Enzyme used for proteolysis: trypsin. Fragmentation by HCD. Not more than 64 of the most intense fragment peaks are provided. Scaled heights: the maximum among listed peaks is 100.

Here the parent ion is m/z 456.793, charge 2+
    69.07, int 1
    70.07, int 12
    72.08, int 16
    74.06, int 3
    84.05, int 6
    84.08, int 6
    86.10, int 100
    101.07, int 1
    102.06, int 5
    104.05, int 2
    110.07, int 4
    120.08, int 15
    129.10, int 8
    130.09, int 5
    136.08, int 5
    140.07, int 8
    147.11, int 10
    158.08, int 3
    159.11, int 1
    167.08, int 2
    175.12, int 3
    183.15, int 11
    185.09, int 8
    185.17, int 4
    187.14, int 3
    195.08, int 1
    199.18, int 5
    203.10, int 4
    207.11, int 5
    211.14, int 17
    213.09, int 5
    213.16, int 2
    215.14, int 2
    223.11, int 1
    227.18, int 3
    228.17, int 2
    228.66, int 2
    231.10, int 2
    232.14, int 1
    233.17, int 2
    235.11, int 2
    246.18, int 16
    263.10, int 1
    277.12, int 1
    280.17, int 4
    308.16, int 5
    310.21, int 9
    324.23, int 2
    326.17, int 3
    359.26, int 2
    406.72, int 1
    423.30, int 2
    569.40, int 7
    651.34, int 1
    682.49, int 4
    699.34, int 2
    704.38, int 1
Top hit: ETLLPIVK
Reliability: 0.99
Competing matches: nothing close
Modifications: none | Residues the ladder does not order: E1-T2
Peak annotations: {"imm. P": 70.07, "imm. V": 72.08, "imm. T": 74.06, "imm. E-H2O": 84.05, "imm. K-NH3": 84.08, "imm. L/I": 86.10, "a1+": 102.06, "y1-H2O+": 129.10, "y1-NH3+": 130.09, "y1+": 147.11, "int(LP-CO)": 183.15, "int(IV-CO)": 185.17, "int(TL-CO)": 187.14, "int(LL-CO)": 199.18, "a2+": 203.10, "int(LP)": 211.14, "b2-H2O+": 213.09, "int(IV)": 213.16, "int(TL)": 215.14, "int(LL)": 227.18, "y2-H2O+": 228.17, "y4++": 228.66, "b2+": 231.10, "y2+": 246.18, "int(PIV)": 310.21, "int(LLP)": 324.23, "b3-H2O+": 326.17, "y3+": 359.26, "int(LPIV)": 423.30, "y5+": 569.40, "y6+": 682.49}